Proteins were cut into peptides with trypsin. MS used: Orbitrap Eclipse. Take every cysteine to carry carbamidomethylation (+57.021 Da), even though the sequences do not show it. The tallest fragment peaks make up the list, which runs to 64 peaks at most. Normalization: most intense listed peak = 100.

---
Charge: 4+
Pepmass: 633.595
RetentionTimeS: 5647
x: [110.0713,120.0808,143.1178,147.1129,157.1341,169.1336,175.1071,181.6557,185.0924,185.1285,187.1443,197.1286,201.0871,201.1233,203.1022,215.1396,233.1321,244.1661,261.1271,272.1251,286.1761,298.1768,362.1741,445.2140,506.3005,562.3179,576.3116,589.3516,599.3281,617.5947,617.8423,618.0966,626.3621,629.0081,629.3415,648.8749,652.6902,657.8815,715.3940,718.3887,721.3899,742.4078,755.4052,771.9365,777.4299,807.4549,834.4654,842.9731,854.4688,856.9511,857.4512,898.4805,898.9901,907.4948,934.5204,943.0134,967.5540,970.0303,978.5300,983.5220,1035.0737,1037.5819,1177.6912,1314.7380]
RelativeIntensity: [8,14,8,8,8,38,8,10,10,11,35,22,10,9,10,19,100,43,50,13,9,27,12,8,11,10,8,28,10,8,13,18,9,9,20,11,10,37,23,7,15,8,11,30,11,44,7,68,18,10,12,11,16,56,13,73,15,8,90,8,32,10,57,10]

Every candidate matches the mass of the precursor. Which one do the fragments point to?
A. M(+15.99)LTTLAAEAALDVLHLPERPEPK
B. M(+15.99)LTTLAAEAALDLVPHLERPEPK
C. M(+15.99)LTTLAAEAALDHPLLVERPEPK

Candidate C.

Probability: 99%
Peaks accounted for: 233.1321 a2+, 978.5300 y18++, 943.0134 y17++, 842.9731 y15++, 1177.6912 y10+, 907.4948 y16++, 261.1271 b2+, 807.4549 y14++, 244.1661 y2+, 657.8815 y11++, 187.1443 internal LT-CO, 1035.0737 y19++, 771.9365 y13++, 589.3516 y10++, 298.1768 b3-CH4SO+, 715.3940 y12++, 197.1286 b2-CH4SO+, 629.3415 precursor-NH3++++, 215.1396 internal LT, 618.0966 precursor-CH4SO++++ iso2, 854.4688 y7+, 967.5540 y8+, 272.1251 internal AAE, 617.8423 precursor-CH4SO++++ iso1, 362.1741 b3+, 755.4052 y6+, 185.1285 internal LA, 648.8749 y11-H2O++, 185.0924 internal TT-H2O, 201.0871 internal AE, 203.1022 internal TT, 652.6902 y18+++, 562.3179 y15+++, 629.0081 y17+++, 626.3621 y5+, 286.1761 internal TLA, 445.2140 b4-H2O+, 110.0713 immonium H, 157.1341 internal LA-CO, 147.1129 y1+, 617.5947 precursor-CH4SO++++, 175.1071 internal TT-CO, 576.3116 b5+, 834.4654 y15-NH3++